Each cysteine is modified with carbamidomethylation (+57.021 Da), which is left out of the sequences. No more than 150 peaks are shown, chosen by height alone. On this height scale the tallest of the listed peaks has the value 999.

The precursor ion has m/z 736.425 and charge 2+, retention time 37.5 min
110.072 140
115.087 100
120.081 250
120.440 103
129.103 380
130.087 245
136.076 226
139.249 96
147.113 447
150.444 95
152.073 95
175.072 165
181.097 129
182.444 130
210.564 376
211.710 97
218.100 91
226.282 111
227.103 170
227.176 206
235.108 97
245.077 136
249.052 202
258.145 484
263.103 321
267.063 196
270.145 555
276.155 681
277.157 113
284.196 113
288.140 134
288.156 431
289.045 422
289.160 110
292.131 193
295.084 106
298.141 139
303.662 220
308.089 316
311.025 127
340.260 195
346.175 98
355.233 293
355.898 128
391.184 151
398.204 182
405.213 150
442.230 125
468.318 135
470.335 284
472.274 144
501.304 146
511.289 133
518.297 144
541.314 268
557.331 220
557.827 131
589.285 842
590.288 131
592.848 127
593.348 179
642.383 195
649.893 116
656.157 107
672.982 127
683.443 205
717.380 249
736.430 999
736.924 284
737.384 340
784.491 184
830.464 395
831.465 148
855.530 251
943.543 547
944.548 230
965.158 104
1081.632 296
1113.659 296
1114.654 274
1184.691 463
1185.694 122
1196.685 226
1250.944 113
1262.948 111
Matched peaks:
147.113  y1 +K
276.155  y2 +E
391.184  y3 +N(deam)
589.285  y5 +PT
717.380  y6 +K
830.464  y7 +L
943.543  y8 +L
472.274  y8++
1113.659  y10 +GL
557.331  y10++
1184.691  y11 +A
592.848  y11++
175.072  b2 +SS
288.156  b3 +I
642.383  b7
1196.685  b12
129.103  y1-H2O
130.087  y1-NH3
258.145  y2-H2O
270.145  b3-H2O
398.204  b5-H2O
511.289  b6-H2O
227.176  int LL
245.077  int N(deam)E
284.196  int GLL
340.260  int LLL
355.233  int IAGL
442.230  int KPTN(deam)
277.157  y2 M+1
289.160  b3 M+1
557.827  y10++ M+1
590.288  y5 M+1
593.348  y11++ M+1
831.465  y7 M+1
944.548  y8 M+1
1114.654  y10 M+1
1185.694  y11 M+1
Call: SSIAGLLLKPTN(deam)EK (99%)
Modifications: deamidation on N12
Molecular formula: C65H114N16O22
Calculated mass: 1470.8294 Da
Intensity explained: 52%
Cleavages seen: 10 of 13
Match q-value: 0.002
Order not shown by the fragments: G5-L6, P10-T11

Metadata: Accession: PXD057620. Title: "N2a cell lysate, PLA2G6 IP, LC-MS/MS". Sample: Mus musculus. Proteins were subjected to digestion with trypsin. Setup: Q Exactive, HCD.